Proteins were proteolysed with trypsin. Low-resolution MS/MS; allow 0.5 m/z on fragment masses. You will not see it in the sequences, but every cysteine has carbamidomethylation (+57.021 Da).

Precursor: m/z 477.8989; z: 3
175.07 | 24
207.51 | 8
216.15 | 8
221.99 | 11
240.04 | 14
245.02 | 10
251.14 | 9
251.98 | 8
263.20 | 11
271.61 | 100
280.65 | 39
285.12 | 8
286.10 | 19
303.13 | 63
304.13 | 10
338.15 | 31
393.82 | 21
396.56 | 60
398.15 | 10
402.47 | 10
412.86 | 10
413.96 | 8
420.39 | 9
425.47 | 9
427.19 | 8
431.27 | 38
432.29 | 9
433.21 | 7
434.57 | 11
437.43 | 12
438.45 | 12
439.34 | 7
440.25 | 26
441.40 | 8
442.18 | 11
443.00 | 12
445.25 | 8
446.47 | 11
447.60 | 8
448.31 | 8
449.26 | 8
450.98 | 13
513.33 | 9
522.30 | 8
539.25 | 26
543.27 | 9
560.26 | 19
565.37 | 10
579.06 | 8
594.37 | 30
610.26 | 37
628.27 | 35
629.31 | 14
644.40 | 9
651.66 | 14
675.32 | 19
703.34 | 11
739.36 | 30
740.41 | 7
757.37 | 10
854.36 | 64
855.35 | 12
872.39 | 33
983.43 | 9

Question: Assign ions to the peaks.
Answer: [(175.07, "y1"), (216.15, "y3^2"), (245.02, "b2"), (280.65, "y4^2"), (285.12, "y2-18"), (286.10, "y2-17"), (303.13, "y2"), (338.15, "y5^2"), (396.56, "y10^3"), (431.27, "y3"), (432.29, "y3+i"), (539.25, "b5-18"), (543.27, "y4-17"), (560.26, "y4"), (565.37, "b10^2"), (594.37, "y10^2"), (610.26, "b6-18"), (628.27, "b6"), (675.32, "y5"), (757.37, "b7"), (854.36, "b8-18"), (855.35, "b8-18+i"), (872.39, "b8")]

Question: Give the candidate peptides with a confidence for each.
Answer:
#1 EDGRVAEDEKQR (prob. 0.99)

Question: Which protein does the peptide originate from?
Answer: Regulating synaptic membrane exocytosis protein 1 (Rims1, Q99NE5, Mus musculus), residues 357 to 368.

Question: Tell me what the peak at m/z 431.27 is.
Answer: For m/z 431.27, the assignment is y3: the last 3 residues (KQR), charge 1+.